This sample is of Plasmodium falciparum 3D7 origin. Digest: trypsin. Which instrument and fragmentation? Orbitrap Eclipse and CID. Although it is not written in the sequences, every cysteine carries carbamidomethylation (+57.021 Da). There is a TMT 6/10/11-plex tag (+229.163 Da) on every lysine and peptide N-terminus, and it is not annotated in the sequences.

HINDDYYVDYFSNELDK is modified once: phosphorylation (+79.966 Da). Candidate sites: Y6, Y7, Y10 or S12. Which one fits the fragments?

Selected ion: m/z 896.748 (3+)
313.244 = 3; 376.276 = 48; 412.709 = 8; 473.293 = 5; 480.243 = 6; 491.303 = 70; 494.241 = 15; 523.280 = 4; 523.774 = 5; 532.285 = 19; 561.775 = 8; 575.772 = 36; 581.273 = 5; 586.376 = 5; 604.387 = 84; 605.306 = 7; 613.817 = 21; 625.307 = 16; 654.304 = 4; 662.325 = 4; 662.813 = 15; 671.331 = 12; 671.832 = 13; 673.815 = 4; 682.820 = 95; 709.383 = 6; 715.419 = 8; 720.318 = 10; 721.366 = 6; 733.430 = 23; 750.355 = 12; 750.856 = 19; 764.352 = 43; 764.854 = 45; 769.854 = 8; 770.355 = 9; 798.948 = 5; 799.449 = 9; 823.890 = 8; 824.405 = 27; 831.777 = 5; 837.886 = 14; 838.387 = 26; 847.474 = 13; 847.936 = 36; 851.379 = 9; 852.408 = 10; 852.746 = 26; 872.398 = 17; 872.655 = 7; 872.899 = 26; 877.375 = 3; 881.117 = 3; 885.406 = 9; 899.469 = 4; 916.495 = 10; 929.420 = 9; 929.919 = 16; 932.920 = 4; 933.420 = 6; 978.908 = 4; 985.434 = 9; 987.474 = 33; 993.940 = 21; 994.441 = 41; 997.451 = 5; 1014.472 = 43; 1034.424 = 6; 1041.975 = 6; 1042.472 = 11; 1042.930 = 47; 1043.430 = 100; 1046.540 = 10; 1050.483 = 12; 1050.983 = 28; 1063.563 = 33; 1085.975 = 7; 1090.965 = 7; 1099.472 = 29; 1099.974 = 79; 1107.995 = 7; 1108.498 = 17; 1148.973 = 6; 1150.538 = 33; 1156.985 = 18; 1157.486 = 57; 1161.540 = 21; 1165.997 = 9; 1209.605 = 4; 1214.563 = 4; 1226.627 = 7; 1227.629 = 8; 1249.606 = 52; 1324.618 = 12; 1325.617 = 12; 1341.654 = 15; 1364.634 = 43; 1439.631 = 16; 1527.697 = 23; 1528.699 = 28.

The evidence from b10^2 at 764.352, y6 at 1014.472 and b10 at 1527.697 fits S12 and not Y10. The fragment evidence, b9^2 at 682.820, b10^2 at 764.352 and b8 at 1249.606, agrees with S12 but not with Y7. The evidence from b9^2 at 682.820, b10^2 at 764.352 and b8 at 1249.606 fits S12 and not Y6. Answer: S12 (HINDDYYVDYFS(ph)NELDK).

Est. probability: 0.99
Fragment annotation: 376.276 (y1) | 491.303 (y2) | 604.387 (y3) | 733.430 (y4) | 847.474 (y5) | 1014.472 (y6) | 1161.540 (y7) | 581.273 (y7^2) | 1439.631 (y9) | 720.318 (y9^2) | 769.854 (y10^2) | 851.379 (y11^2) | 932.920 (y12^2) | 709.383 (b4) | 824.405 (b5) | 412.709 (b5^2) | 987.474 (b6) | 494.241 (b6^2) | 1150.538 (b7) | 575.772 (b7^2) | 1249.606 (b8) | 625.307 (b8^2) | 1364.634 (b9) | 682.820 (b9^2) | 1527.697 (b10) | 764.352 (b10^2) | 837.886 (b11^2) | 1042.930 (b14^2) | 1099.472 (b15^2) | 1156.985 (b16^2) | 473.293 (y2-H2O) | 586.376 (y3-H2O) | 715.419 (y4-H2O) | 916.495 (y6-H3PO4) | 997.451 (y6-NH3) | 1063.563 (y7-H3PO4) | 532.285 (y7-H3PO4^2) | 1226.627 (y8-H3PO4) | 613.817 (y8-H3PO4^2) | 1341.654 (y9-H3PO4) | 671.331 (y9-H3PO4^2) | 673.815 (b9-H2O^2) | 872.398 (b12-H3PO4^2) | 929.420 (b13-H3PO4^2) | 993.940 (b14-H3PO4^2) | 1034.424 (b14-NH3^2) | 1050.483 (b15-H3PO4^2) | 1090.965 (b15-NH3^2) | 1107.995 (b16-H3PO4^2) | 671.832 (y9-H3PO4^2 isotope) | 764.854 (b10^2 isotope) | 770.355 (y10^2 isotope) | 838.387 (b11^2 isotope) | 872.899 (b12-H3PO4^2 isotope) | 929.919 (b13-H3PO4^2 isotope) | 933.420 (y12^2 isotope) | 994.441 (b14-H3PO4^2 isotope) | 1043.430 (b14^2 isotope) | 1050.983 (b15-H3PO4^2 isotope) | 1227.629 (y8-H3PO4 isotope) | 1528.699 (b10 isotope)